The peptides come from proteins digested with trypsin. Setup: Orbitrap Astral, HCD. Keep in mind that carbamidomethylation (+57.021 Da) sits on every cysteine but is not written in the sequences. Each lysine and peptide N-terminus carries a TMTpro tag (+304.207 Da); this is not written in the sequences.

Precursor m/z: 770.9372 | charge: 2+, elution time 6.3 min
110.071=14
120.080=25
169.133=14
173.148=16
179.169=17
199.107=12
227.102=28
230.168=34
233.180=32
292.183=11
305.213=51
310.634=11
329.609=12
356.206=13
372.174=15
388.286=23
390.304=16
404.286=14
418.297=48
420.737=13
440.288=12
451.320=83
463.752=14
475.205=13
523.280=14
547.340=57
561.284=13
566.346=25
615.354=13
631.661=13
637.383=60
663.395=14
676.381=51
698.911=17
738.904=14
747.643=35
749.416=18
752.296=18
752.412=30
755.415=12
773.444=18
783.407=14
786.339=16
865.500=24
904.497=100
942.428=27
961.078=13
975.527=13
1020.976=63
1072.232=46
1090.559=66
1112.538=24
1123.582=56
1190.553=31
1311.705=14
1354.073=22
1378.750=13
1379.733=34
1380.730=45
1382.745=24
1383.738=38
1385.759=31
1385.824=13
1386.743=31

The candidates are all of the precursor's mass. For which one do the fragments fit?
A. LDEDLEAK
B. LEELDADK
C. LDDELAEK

B

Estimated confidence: 99%
Matched peaks: intact tag (305.213), internal-EEL (372.174), a(1) (390.304), b(1) (418.297), y(1) (451.320), b(2) (547.340), y(2) (566.346), y(3) (637.383), b(3) (676.381), y(4) (752.412), y(5) (865.500), b(5) (904.497), b(6) (975.527), b(7) (1090.559), y(7) (1123.582)